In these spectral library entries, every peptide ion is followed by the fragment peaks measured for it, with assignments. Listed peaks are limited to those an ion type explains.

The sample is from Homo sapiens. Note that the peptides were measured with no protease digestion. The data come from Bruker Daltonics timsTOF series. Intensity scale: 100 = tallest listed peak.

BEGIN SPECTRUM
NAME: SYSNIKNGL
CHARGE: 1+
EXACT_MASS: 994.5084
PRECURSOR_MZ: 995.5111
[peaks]
431.258   41 <y4> | 452.174   44 <b4> | 537.260   66 <a5> | 544.341   14 <y5> | 547.247   17 <b5-H2O> |
548.227   12 <b5-NH3> | 565.251   84 <b5> | 641.358   10 <y6-NH3> | 693.349   11 <b6> | 727.397   9 <y7-H2O> |
745.411   54 <y7> | 779.406   12 <a7> | 789.384   11 <b7-H2O> | 790.367   39 <b7-NH3> | 807.393   100 <b7> |
864.414   37 <b8> | 908.487   26 <y8> | 977.494   11 <parent-H2O> | 978.484   98 <parent-NH3>
END SPECTRUM
Estimated confidence: 0.99

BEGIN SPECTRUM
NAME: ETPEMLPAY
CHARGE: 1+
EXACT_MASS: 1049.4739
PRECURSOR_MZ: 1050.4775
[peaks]
253.114   3 <y2> | 350.165   20 <y3> | 358.139   23 <int PEM> | 439.173   16 <b4-H2O> | 457.189   8 <b4> |
463.248   6 <y4> | 471.223   33 <int PEML> | 570.226   19 <b5-H2O> | 588.229   45 <b5> | 594.292   3 <y5> |
639.322   9 <int PEMLPA> | 673.318   26 <a6> | 683.301   43 <b6-H2O> | 701.313   100 <b6> | 798.373   12 <b7> |
820.385   36 <y7> | 869.409   3 <b8> | 1032.480   11 <parent-H2O>
END SPECTRUM
Estimated confidence: 0.99